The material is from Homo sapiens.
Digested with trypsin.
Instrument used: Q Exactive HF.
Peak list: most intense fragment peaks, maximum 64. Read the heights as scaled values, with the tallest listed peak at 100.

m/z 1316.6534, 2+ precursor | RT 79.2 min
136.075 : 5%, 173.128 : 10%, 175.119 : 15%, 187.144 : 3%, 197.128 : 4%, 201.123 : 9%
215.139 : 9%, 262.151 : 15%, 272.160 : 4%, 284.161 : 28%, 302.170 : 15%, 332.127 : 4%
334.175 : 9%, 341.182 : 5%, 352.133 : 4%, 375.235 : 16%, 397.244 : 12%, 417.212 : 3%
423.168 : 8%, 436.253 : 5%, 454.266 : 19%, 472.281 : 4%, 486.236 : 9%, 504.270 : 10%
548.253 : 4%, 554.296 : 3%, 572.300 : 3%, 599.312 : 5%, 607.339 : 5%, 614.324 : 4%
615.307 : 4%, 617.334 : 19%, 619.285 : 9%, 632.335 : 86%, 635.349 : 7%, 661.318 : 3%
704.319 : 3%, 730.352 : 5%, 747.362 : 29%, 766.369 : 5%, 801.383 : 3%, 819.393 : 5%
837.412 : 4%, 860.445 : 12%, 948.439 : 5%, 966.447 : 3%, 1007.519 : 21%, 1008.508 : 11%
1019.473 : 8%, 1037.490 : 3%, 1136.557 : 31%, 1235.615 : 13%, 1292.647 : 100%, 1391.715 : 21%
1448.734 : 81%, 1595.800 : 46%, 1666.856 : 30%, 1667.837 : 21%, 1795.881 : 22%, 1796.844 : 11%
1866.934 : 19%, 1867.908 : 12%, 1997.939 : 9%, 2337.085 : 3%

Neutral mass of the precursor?
Taking the proton mass 1.00728 off the m/z and then multiplying by 2 gives 2631.292 Da.

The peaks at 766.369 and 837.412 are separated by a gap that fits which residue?
The residue matching the gap of 71.043 is alanine (A), residue mass 71.037.

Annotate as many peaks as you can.
m/z 175.119: y1 +R
m/z 262.151: y2 +S
m/z 375.235: y3 +L
m/z 504.270: y4 +E
m/z 632.335: y5 +Q
m/z 747.362: y6 +D
m/z 860.445: y7 +I
m/z 1007.519: y8 +F
m/z 1136.557: y9 +E
m/z 1235.615: y10 +V
m/z 1292.647: y11 +G
m/z 1391.715: y12 +V
m/z 1448.734: y13 +G
m/z 1595.800: y14 +F
m/z 1666.856: y15 +A
m/z 1795.881: y16 +E
m/z 1866.934: y17 +A
m/z 1997.939: y18 +M
m/z 201.123: b2 +SL
m/z 302.170: b3 +T
m/z 472.281: b5 +LG
m/z 635.349: b6 +Y
m/z 766.369: b7 +M
m/z 837.412: b8 +A
m/z 966.447: b9 +E
m/z 1037.490: b10 +A
m/z 614.324: y5-18
m/z 615.307: y5-17
m/z 284.161: b3-18
m/z 397.244: b4-18
m/z 454.266: b5-18
m/z 617.334: b6-18
m/z 819.393: b8-18
m/z 948.439: b9-18
m/z 1019.473: b10-18
m/z 1867.908: b18-18
m/z 173.128: a2
m/z 187.144: int(LT-28)
m/z 197.128: int(LT-18)
m/z 215.139: int(LT)
m/z 272.160: int(TLG)
m/z 332.127: int(MAE)
m/z 334.175: int(LGY)
m/z 352.133: int(GYM)
m/z 423.168: int(GYMA)
m/z 136.075: immonium Y

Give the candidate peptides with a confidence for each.
  SLTLGYMAEAFGVGVEFIDQELSR - 0.99

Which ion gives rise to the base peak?
Identity of m/z 1292.647: y11 - the last 11 residues (GVEFIDQELSR), charge 1+.